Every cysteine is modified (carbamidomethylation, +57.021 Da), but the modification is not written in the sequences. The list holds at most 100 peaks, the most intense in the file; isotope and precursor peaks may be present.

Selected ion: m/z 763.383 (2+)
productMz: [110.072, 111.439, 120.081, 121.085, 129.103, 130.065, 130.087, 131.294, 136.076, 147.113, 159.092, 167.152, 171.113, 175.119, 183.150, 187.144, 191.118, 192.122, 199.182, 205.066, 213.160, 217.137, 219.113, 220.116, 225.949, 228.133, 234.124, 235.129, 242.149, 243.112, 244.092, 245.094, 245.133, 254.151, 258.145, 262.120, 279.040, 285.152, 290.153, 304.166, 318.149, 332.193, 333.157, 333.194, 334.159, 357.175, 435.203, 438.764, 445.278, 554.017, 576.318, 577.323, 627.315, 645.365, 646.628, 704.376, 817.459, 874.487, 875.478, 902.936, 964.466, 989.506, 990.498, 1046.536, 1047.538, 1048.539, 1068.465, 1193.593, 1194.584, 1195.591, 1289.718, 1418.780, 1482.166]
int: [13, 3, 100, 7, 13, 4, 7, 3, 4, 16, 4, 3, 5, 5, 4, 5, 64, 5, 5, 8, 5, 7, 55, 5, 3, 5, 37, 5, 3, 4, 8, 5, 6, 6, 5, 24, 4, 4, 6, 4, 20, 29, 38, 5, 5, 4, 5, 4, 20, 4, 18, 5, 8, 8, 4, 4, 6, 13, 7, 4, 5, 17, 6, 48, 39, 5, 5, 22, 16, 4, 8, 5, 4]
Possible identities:
- AFNFGN(deam)GLQMLGQK: 0.99
Molecular formula: C68H104N18O20S
Calculated mass: 1524.7395 Da
Share of listed intensity explained: 73%
Protein's organism: Homo sapiens
Observed mass: 1524.751 Da
Labelled peaks: 147.113 -> y1 +K | 332.193 -> y3 +GQ | 445.278 -> y4 +L | 576.318 -> y5 +M | 704.376 -> y6 +Q | 817.459 -> y7 +L | 874.487 -> y8 +G | 989.506 -> y9 +N(deam) | 1046.536 -> y10 +G | 1193.593 -> y11 +F | 219.113 -> b2 +AF | 333.157 -> b3 +N | 129.103 -> y1-H2O | 130.087 -> y1-NH3 | 258.145 -> y2-NH3 | 191.118 -> a2 | 171.113 -> int. GL | 217.137 -> int. ML-CO | 234.124 -> int. FN-CO | 242.149 -> int. LQ | 245.133 -> int. ML | 262.120 -> int. FN | 120.081 -> immonium F | 121.085 -> immonium F isotope | 192.122 -> a2 isotope | 220.116 -> b2 isotope | 235.129 -> int. FN-CO isotope | 333.194 -> y3 isotope | 334.159 -> b3 isotope | 577.323 -> y5 isotope | 1047.538 -> y10 isotope | 1048.539 -> y10 2nd isotope

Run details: Taxon: Homo sapiens. Sample details: material: cultured cells; fraction: HILIC fraction 08. Proteolysis: trypsin. How were the ions fragmented? By HCD.